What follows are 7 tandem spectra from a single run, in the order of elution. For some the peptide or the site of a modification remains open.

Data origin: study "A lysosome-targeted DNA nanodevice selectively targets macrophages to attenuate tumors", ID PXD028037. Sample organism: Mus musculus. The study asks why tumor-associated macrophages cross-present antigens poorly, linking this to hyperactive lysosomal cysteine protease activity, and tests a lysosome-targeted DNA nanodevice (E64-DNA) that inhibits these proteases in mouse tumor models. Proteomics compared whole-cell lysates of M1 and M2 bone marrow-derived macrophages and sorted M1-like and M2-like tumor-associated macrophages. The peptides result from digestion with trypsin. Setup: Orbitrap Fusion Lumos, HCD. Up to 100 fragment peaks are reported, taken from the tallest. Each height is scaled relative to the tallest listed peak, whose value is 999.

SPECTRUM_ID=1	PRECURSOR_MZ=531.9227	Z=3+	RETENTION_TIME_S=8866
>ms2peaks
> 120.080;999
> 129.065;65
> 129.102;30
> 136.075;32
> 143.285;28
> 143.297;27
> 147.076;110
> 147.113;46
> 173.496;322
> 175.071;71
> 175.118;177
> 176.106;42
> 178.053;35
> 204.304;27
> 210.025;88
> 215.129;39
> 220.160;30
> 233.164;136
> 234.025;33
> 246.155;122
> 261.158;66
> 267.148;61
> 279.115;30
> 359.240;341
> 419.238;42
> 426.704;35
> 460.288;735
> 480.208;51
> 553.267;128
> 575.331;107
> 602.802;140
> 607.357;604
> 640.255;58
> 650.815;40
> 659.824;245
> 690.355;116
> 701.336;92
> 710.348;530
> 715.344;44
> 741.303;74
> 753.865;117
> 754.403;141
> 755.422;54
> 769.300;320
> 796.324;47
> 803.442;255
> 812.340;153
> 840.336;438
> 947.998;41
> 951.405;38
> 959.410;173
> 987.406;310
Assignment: SSTNVEEAFFTLAR + a sodium ion in place of a proton (+21.982 Da) (site open) (high, 90%)
Species: Mus musculus
Observed mass: 1592.746 Da
Ions assigned: imm F = 120.080, y4 = 460.288, y5 = 607.357, y12^2+ = 710.348, b8 = 840.336, y3 = 359.240, b7 = 769.300, b9 = 987.406, y11^2+ = 659.824, y1 = 175.118, a9 = 959.410, a8 = 812.340, y10^2+ = 602.802, y9^2+ = 553.267, y2 = 246.155, y13^2+ = 753.865, a2 = 147.076, y12-H2O^2+ = 701.336, a7 = 741.303, b2 = 175.071, b6 = 640.255, y11-H2O^2+ = 650.815

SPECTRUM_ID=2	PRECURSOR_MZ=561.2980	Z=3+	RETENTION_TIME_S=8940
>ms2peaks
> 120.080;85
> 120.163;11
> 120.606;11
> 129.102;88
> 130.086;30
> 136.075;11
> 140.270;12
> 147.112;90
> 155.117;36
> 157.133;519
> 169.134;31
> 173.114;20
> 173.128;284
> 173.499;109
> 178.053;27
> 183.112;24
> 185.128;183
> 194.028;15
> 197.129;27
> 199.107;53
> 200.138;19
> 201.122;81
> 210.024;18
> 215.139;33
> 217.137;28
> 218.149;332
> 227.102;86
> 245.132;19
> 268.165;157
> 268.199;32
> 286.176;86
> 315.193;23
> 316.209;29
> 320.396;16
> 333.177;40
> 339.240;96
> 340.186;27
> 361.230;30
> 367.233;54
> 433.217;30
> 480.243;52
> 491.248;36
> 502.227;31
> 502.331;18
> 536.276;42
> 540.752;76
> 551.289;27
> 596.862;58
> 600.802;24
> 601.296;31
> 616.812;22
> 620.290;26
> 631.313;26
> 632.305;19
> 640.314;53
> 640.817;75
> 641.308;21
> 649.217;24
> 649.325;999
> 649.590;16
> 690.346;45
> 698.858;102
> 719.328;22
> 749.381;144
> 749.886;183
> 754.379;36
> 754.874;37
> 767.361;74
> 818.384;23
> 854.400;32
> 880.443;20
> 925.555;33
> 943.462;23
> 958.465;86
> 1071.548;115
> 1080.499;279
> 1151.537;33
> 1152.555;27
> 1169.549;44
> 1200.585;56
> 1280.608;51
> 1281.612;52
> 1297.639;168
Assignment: ALTVPELTQQVFDAK with a sodium ion in place of a proton (+21.982 Da) (unlocalised) (high, 90%)
Species: Mus musculus
Observed mass: 1680.872 Da
Ions assigned: y11^2+ = 649.325, a2 = 157.133, y2 = 218.149, y13^2+ 13C = 749.886, b2 = 185.128, y11 = 1297.639, b3-H2O = 268.165, y13^2+ = 749.381, y9 = 1071.548, y12^2+ = 698.858, y1 = 147.112, y1-H2O = 129.102, PE internal = 227.102, y8 = 958.465, b3 = 286.176, imm F = 120.080, y2-NH3 = 201.122, y11-NH3^2+ = 640.817, y10 = 1200.585, b4-H2O = 367.233, y11-H2O^2+ = 640.314, PE-CO internal = 199.107, y11-NH3 13C = 1281.612, y11-NH3 = 1280.608, y12-NH3^2+ = 690.346, y9^2+ = 536.276, LT internal = 215.139, VP-CO internal = 169.134, y4 = 502.227, y5 = 601.296, y1-NH3 = 130.086, VP internal = 197.129, PEL internal = 340.186, y10^2+ = 600.802, y2-H2O = 200.138

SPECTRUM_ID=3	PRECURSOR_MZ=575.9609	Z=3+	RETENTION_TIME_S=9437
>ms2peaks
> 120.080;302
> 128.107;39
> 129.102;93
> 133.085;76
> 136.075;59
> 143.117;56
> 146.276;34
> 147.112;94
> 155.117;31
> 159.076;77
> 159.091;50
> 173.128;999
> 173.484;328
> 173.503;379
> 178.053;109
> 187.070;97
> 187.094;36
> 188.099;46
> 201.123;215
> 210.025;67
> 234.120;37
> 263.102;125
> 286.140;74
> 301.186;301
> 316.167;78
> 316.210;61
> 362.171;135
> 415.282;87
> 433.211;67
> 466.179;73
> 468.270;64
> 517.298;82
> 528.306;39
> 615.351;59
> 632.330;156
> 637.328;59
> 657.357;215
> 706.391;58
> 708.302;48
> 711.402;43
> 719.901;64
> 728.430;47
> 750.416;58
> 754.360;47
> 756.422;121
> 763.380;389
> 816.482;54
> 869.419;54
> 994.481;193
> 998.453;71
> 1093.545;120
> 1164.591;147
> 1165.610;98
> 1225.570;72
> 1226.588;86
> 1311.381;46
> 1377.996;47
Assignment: TVFDVAVDELSLNPGK plus a sodium ion in place of a proton (+21.982 Da), site not determined (high, 90%)
Species: Mus musculus
Observed mass: 1724.861 Da
Ions assigned: a2 = 173.128, y14^2+ = 763.380, imm F = 120.080, y3 = 301.186, b2 = 201.123, y9 = 994.481, y12^2+ = 632.330, y11 = 1164.591, VFD internal = 362.171, FD internal = 263.102, y10 = 1093.545, y1 = 147.112, y1-H2O = 129.102, DVA internal = 286.140, b9 = 998.453, FDVA internal = 433.211, y6 = 615.351, y14-H2O^2+ = 754.360, y7 = 728.430, y7-NH3 = 711.402, y5 = 528.306

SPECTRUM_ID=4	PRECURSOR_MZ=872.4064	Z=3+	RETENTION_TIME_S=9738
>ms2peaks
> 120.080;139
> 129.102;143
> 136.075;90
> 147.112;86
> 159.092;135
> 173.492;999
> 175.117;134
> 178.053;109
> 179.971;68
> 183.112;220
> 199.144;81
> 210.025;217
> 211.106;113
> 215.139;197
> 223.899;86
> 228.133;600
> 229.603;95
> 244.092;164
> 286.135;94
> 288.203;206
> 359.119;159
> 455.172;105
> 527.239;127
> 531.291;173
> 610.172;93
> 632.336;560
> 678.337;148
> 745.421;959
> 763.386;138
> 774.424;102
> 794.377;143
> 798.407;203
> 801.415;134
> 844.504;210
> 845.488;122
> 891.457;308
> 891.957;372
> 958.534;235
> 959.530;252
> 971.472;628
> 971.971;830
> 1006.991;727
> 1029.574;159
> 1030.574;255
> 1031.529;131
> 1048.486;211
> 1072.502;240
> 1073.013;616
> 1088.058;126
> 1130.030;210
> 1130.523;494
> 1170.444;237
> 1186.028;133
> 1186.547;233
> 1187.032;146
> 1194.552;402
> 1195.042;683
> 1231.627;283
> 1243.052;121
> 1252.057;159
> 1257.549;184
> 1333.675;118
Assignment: none found
Observed mass: 2614.197 Da

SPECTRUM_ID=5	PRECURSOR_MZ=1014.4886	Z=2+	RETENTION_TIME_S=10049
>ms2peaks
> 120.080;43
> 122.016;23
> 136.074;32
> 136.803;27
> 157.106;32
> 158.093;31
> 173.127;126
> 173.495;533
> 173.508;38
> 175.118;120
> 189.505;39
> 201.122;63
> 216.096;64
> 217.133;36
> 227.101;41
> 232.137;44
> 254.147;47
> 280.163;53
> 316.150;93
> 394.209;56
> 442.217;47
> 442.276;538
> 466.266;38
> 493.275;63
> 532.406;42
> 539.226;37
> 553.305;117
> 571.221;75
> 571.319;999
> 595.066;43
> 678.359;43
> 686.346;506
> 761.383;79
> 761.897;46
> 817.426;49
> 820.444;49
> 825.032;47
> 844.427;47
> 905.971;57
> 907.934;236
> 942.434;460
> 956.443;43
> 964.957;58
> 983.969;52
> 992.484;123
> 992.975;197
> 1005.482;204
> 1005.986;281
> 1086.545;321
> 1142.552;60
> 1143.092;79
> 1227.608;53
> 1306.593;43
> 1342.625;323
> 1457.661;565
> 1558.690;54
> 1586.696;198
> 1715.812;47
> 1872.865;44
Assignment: VNPTVFFDITADDEPLGR with a sodium ion in place of a proton (+21.982 Da); the site is not settled (high, 90%)
Species: Mus musculus
Observed mass: 2026.963 Da
Ions assigned: y5 = 571.319, b13 = 1457.661, y4 = 442.276, y6 = 686.346, b8 = 942.434, b12 = 1342.625, y10 = 1086.545, precursor-NH3^2+ = 1005.986, y16^2+ = 907.934, precursor-H2O^2+ = 1005.482, b14 = 1586.696, TV-CO internal = 173.127, y1 = 175.118, y5-H2O = 553.305, TV internal = 201.122, b5-H2O = 493.275, y17^2+ = 964.957, b4-H2O = 394.209, b11 = 1227.608, y2 = 232.137, y9-NH3 = 956.443, imm F = 120.080, EP internal = 227.101, y1-NH3 = 158.093

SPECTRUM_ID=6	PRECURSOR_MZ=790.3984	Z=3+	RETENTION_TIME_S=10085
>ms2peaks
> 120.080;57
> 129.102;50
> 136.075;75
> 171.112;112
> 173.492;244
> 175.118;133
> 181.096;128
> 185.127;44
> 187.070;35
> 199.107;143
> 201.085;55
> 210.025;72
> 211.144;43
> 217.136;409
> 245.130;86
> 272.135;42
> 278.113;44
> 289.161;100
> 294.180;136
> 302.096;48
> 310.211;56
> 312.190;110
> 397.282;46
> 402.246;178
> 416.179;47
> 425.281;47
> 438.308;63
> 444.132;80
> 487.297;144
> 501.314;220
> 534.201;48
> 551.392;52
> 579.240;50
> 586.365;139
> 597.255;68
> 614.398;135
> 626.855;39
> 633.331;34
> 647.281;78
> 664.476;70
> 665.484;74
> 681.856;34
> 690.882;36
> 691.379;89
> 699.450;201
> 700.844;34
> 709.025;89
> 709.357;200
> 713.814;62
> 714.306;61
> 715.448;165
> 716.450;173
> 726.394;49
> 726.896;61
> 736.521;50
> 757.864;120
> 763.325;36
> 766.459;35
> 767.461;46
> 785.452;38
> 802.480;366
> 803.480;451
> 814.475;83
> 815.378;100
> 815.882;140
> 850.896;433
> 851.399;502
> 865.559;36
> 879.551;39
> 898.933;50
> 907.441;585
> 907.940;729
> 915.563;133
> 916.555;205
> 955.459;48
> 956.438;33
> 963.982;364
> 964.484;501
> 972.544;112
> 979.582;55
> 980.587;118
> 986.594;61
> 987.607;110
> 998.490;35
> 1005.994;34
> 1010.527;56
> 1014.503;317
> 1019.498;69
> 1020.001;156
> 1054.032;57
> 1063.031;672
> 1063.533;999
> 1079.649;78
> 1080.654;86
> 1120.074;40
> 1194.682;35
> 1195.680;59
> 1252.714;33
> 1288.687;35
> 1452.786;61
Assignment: MLPTIIADNAGYDSADLVAQLR + a sodium ion in place of a proton (+21.982 Da) (site open) (high, 90%)
Species: Mus musculus
Observed mass: 2368.173 Da
Ions assigned: y20^2+ 13C = 1063.533, y17^2+ 13C = 907.940, y20^2+ = 1063.031, y17^2+ = 907.441, y16^2+ 13C = 851.399, y18^2+ 13C = 964.484, y16^2+ = 850.896, a2 = 217.136, y18^2+ = 963.982, y19^2+ = 1014.503, y6 = 699.450, y20^3+ 13C = 709.357, y4 = 487.297, y15^2+ 13C = 815.882, y5 = 586.365, LPT-H2O internal = 294.180, y1 = 175.118, y14^2+ = 757.864, y9 = 972.544, LPT internal = 312.190, y15^2+ = 815.378, y20^3+ = 709.025, b2 = 245.130, y7 = 814.475, imm Y = 136.075, y20-H2O^2+ = 1054.032, y17-NH3^2+ = 898.933, y18-NH3^2+ = 955.459, y13^2+ = 700.844, y19-NH3^2+ = 1005.994

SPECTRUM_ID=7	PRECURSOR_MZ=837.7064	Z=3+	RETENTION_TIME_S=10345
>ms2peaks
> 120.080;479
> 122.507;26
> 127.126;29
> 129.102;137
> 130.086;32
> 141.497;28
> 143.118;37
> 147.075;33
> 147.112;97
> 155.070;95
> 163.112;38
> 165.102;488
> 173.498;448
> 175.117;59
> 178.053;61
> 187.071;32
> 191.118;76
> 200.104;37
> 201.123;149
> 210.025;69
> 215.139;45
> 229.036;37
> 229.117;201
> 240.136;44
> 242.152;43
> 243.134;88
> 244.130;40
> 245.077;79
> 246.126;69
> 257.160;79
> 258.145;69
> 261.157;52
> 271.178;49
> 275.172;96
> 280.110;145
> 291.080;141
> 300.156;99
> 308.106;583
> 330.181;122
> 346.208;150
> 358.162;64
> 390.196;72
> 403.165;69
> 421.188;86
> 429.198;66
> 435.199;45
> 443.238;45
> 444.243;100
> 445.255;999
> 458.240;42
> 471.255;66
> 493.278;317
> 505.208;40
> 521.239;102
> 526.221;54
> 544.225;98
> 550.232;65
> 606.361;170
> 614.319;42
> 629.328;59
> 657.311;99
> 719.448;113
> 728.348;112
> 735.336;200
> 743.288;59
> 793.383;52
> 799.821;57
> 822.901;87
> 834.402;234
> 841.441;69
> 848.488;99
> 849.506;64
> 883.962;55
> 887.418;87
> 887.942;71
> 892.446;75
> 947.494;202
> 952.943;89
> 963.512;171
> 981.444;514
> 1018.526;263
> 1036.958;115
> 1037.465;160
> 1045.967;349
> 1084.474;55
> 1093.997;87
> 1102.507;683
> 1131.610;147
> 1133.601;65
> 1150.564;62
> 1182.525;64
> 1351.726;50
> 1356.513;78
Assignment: FC(cam)LEGMEESGSEGLDELIFAQK plus a sodium ion in place of a proton (+21.982 Da), site not determined (high, 90%)
Species: Mus musculus
Observed mass: 2510.097 Da
Ions assigned: y20^2+ = 1102.507, b2 = 308.106, y18^2+ = 981.444, imm F = 120.080, y19^2+ = 1045.967, y4 = 493.278, LD internal = 229.117, y20^3+ = 735.336, y8 = 963.512, y5 = 606.361, y19-NH3^2+ = 1037.465, y3 = 346.208, LD-CO internal = 201.123, a2 = 280.110, y1-H2O = 129.102, y19-H2O^2+ = 1036.958, y6 = 719.448, LEG internal = 300.156, y7 = 848.488, y1 = 147.112, y2 = 275.172, y17^2+ = 952.943, LE internal = 243.134, y16^2+ = 887.418, y15^2+ = 822.901, y20-NH3^2+ = 1093.997, b3 = 421.188, DE internal = 245.077, y2-H2O = 257.160, C(cam)LE internal = 403.165, y2-NH3 = 258.145, b4 = 550.232, y10 = 1133.601, y21^2+ = 1182.525, LDE internal = 358.162, LE-CO internal = 215.139, AQ internal = 200.104, y1-NH3 = 130.086, EG internal = 187.071